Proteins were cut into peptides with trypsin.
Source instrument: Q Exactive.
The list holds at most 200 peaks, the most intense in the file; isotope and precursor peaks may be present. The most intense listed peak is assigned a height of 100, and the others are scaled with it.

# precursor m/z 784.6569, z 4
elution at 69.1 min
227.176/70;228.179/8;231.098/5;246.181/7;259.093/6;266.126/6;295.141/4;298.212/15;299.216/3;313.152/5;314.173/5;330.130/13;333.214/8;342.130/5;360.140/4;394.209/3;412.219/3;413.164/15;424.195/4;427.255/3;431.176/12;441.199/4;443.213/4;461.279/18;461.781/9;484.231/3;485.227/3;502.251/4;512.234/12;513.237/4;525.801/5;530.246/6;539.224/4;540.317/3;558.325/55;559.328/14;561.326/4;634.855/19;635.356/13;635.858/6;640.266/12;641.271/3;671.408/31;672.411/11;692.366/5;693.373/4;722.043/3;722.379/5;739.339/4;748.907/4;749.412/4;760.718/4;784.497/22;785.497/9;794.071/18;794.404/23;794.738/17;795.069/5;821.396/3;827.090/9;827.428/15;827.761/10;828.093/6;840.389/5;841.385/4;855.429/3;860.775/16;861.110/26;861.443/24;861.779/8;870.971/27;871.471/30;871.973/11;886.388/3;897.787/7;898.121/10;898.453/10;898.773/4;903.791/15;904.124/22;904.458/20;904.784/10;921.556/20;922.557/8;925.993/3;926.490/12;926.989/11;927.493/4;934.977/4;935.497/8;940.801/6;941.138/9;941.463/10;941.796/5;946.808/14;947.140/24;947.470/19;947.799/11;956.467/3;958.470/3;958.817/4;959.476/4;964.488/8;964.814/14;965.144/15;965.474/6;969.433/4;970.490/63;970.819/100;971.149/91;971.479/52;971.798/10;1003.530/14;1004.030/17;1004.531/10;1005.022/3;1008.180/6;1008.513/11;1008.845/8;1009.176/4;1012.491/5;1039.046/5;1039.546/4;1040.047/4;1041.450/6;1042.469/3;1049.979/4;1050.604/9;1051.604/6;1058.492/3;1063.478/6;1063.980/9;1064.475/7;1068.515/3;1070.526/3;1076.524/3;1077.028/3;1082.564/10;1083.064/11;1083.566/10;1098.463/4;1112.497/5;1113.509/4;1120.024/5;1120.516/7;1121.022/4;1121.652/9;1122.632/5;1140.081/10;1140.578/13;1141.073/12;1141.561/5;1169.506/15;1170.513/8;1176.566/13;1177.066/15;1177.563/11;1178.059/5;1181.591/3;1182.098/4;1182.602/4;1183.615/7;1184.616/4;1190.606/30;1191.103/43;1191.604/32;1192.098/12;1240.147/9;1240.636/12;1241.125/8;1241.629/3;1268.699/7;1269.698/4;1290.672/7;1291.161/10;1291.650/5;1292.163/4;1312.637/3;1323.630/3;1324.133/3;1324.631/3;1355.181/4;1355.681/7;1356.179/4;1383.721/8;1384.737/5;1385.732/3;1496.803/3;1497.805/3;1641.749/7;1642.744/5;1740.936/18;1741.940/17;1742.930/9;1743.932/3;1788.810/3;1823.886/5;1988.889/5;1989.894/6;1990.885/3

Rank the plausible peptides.
IIAEETVTDSAHQPFLDFAEHILPQSVK 0.99

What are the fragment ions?
246.181 is y2 | 333.214 is y3 | 461.279 is y4 | 558.325 is y5 | 671.408 is y6 | 921.556 is y8 | 1050.604 is y9 | 525.801 is y9++ | 561.326 is y10++ | 1268.699 is y11 | 634.855 is y11++ | 1383.721 is y12 | 692.366 is y12++ | 1496.803 is y13 | 748.907 is y13++ | 1740.936 is y15 | 870.971 is y15++ | 1003.530 is y17++ | 1039.046 is y18++ | 1082.564 is y19++ | 722.043 is y19+++ | 1140.081 is y20++ | 1190.606 is y21++ | 794.071 is y21+++ | 1240.147 is y22++ | 827.090 is y22+++ | 1290.672 is y23++ | 860.775 is y23+++ | 1355.181 is y24++ | 903.791 is y24+++ | 946.808 is y25+++ | 970.490 is y26+++ | 1008.180 is y27+++ | 227.176 is b2 | 298.212 is b3 | 427.255 is b4 | 1176.566 is b21++ | 540.317 is y5-H2O | 925.993 is y16-H2O++ | 926.490 is y16-NH3++ | 1181.591 is y21-H2O++ | 231.098 is int(ET) | 259.093 is int(EE) | 266.126 is int(HQ) | 295.141 is int(PQS-H2O) | 313.152 is int(PQS) | 314.173 is int(IAE) | 330.130 is int(AEE) | 342.130 is int(EET-H2O) | 360.140 is int(EET) | 412.219 is int(PQSV) | 424.195 is int(SAHQ) | 431.176 is int(AEET) | 443.213 is int(IAEE) | 228.179 is b2 M+1 | 299.216 is b3 M+1 | 559.328 is y5 M+1 | 635.356 is y11++ M+1 | 635.858 is y11++ M+2 | 672.411 is y6 M+1 | 722.379 is y19+++ M+1 | 749.412 is y13++ M+1 | 794.404 is y21+++ M+1 | 794.738 is y21+++ M+2 | 795.069 is y21+++ M+3 | 827.428 is y22+++ M+1 | 827.761 is y22+++ M+2 | 828.093 is y22+++ M+3 | 861.110 is y23+++ M+1 | 861.443 is y23+++ M+2 | 861.779 is y23+++ M+3 | 871.471 is y15++ M+1 | 871.973 is y15++ M+2 | 904.124 is y24+++ M+1 | 904.458 is y24+++ M+2 | 904.784 is y24+++ M+3 | 922.557 is y8 M+1 | 926.989 is y16-NH3++ M+1 | 927.493 is y16-NH3++ M+2 | 947.140 is y25+++ M+1 | 947.470 is y25+++ M+2 | 947.799 is y25+++ M+3 | 970.819 is y26+++ M+1 | 971.149 is y26+++ M+2 | 971.479 is y26+++ M+3 | 1004.030 is y17++ M+1 | 1004.531 is y17++ M+2 | 1005.022 is y17++ M+3 | 1008.513 is y27+++ M+1 | 1008.845 is y27+++ M+2 | 1009.176 is y27+++ M+3 | 1039.546 is y18++ M+1 | 1040.047 is y18++ M+2 | 1051.604 is y9 M+1 | 1083.064 is y19++ M+1 | 1083.566 is y19++ M+2 | 1140.578 is y20++ M+1 | 1141.073 is y20++ M+2 | 1141.561 is y20++ M+3 | 1177.066 is b21++ M+1 | 1177.563 is b21++ M+2 | 1178.059 is b21++ M+3 | 1182.098 is y21-H2O++ M+1 | 1182.602 is y21-H2O++ M+2 | 1191.103 is y21++ M+1 | 1191.604 is y21++ M+2 | 1192.098 is y21++ M+3 | 1240.636 is y22++ M+1 | 1241.125 is y22++ M+2 | 1241.629 is y22++ M+3 | 1269.698 is y11 M+1 | 1291.161 is y23++ M+1 | 1291.650 is y23++ M+2 | 1292.163 is y23++ M+3 | 1355.681 is y24++ M+1 | 1356.179 is y24++ M+2 | 1384.737 is y12 M+1 | 1385.732 is y12 M+2 | 1497.805 is y13 M+1 | 1741.940 is y15 M+1 | 1742.930 is y15 M+2 | 1743.932 is y15 M+3

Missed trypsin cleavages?
None.